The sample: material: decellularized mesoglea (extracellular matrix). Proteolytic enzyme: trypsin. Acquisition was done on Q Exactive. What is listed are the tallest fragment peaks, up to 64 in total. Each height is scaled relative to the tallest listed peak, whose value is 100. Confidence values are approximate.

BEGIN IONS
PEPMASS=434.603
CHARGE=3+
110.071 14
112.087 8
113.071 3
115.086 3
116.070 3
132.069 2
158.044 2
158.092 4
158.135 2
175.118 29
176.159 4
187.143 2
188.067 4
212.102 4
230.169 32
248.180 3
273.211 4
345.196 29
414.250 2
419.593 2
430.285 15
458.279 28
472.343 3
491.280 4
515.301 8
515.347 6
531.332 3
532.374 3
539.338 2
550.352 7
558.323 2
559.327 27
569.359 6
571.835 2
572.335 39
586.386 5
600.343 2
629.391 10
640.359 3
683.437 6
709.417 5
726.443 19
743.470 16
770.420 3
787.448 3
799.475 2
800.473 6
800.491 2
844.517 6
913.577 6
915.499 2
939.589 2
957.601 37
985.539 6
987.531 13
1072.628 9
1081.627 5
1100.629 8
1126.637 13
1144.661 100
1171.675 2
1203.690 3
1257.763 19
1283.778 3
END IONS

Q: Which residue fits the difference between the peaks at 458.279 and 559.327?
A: The interval measures 101.048 and matches threonine (T), residue mass 101.048.

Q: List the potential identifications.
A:
* [+229.1629]-DITPNK[+229.1629]R (99%)

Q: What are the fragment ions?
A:
- 175.118: y1
- 532.374: y2
- 743.470: y4
- 844.517: y5
- 957.601: y6
- 345.196: b1
- 458.279: b2
- 559.327: b3
- 770.420: b5
- 158.092: y1-NH3
- 515.347: y2-NH3
- 629.391: y3-NH3
- 726.443: y4-NH3
- 414.250: y5-NH3^2+
- 939.589: y6-H2O
- 430.285: a2
- 531.332: a3
- 569.359: int PNK[+229.1629]
- 112.087: imm. R-NH3
- 230.169: tag ion

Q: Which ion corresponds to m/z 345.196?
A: m/z 345.196 is assigned as b1, that is, the first residue (D), charge 1+.

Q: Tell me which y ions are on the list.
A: y1, y2, y4, y5 and y6.

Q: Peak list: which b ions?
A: b1, b2, b3 and b5.

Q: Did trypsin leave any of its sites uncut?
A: Cleavage was missed after K6, for a total of 1.